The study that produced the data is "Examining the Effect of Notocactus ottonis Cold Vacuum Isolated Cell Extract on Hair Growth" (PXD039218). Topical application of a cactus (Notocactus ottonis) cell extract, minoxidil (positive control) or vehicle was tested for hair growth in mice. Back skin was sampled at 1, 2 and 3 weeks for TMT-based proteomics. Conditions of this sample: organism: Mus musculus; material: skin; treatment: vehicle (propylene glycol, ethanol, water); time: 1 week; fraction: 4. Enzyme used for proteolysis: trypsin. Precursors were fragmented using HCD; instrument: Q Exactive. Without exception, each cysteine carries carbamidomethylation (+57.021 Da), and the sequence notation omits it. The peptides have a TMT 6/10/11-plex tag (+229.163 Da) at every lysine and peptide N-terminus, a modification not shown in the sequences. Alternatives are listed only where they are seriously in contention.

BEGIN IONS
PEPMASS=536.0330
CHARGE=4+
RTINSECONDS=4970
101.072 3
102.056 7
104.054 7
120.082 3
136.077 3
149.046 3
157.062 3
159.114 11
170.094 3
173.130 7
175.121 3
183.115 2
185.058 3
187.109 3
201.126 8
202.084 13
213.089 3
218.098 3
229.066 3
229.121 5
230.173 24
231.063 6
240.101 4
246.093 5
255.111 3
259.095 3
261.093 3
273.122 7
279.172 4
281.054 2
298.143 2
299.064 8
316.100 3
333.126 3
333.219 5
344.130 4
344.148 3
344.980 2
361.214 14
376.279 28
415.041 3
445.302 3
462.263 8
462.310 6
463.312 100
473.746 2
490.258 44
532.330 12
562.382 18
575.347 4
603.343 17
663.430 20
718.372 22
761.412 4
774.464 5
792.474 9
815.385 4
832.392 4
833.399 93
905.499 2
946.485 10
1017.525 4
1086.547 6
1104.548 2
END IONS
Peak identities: y1+ 376.279, y2+ 463.312, y3+ 562.382, y4+ 663.430, y5+ 792.474, y6++ 462.263, b1+ 361.214, b2+ 490.258, b3+ 603.343, b4+ 718.372, b5+ 833.399, b6+ 946.485, b7+ 1017.525, b8+ 1104.548, y2-H2O+ 445.302, y5-H2O+ 774.464, y6-H2O+ 905.499, b5-H2O+ 815.385, b8-H2O+ 1086.547, a1+ 333.219, a3+ 575.347, int(VS-CO) 159.114, int(TV-CO) 173.130, int(TV-H2O) 183.115, int(VS) 187.109, int(TV) 201.126, int(SN) 202.084, int(NM-CO) 218.098, int(ID) 229.121, int(DD) 231.063, int(NM) 246.093, int(ASN-H2O) 255.111, int(ME) 261.093, int(ASN) 273.122, int(SNM) 333.126, int(IDD) 344.148, imm E 102.056, imm M 104.054, tag ion 230.173
What it could be: {"MEIDDLASNMETVSK": "99%"}
Modifications: only the fixed ones
Calculated mass: 2140.0798 Da
Error: +10.8 ppm
Explained intensity: 85%
Cleavages seen: 14 of 14
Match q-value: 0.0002
Observed mass: 2140.103 Da